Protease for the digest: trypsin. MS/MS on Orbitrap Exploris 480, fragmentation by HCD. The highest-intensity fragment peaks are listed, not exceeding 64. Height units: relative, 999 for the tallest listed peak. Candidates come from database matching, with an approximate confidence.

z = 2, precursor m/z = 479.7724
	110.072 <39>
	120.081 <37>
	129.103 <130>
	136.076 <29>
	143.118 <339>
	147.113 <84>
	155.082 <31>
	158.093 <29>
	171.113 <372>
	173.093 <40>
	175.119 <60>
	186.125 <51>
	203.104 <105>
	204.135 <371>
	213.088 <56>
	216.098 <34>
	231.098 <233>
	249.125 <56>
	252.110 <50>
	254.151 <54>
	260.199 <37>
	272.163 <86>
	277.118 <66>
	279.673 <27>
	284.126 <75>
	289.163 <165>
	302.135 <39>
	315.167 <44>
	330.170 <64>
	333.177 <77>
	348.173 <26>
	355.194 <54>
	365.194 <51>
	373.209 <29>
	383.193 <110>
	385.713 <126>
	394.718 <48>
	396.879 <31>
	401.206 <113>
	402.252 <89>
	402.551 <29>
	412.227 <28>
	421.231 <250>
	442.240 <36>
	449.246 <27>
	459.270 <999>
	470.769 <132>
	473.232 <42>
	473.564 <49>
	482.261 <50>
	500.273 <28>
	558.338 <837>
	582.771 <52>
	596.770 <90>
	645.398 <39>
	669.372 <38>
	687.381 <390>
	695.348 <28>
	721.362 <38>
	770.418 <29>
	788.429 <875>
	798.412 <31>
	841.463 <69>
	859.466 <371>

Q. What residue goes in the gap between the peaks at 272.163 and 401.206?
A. The two peaks differ by 129.043; this matches glutamate (E), residue mass 129.043.

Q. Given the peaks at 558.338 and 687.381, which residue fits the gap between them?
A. The interval measures 129.043 and matches glutamate (E), residue mass 129.043.

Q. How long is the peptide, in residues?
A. 10 residues in total.

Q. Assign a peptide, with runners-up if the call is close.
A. VATEVGLGGR
Confidence: firm
Other candidates: -

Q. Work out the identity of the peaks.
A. a2+ at 143.118, internal AT-H2O at 155.082, y1-NH3+ at 158.093, b2+ at 171.113, internal AT at 173.093, y1+ at 175.119, internal TE-CO at 203.104, internal TE-H2O at 213.088, internal TE at 231.098, b3-H2O+ at 254.151, b3+ at 272.163, y6++ at 279.673, internal ATE-H2O at 284.126, y3+ at 289.163, internal ATE at 302.135, internal TEV at 330.170, a4+ at 373.209, b4-H2O+ at 383.193, y8-H2O++ at 385.713, y8++ at 394.718, b4+ at 401.206, y4+ at 402.252, y9-H2O++ at 421.231, y5-NH3+ at 442.240, y5+ at 459.270, p-H2O++ at 470.769, b5-H2O+ at 482.261, b5+ at 500.273, y6+ at 558.338, y7-H2O+ at 669.372, y7+ at 687.381, y8-H2O+ at 770.418, y8+ at 788.429, y9-H2O+ at 841.463, y9+ at 859.466

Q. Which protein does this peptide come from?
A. Pyruvate:ferredoxin oxidoreductase (poR, Q726T1, Nitratidesulfovibrio vulgaris), residues 548 to 557.

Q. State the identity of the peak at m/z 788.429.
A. The peak at m/z 788.429 is assigned to y8+, which represents the last 8 residues (TEVGLGGR), charge 1+.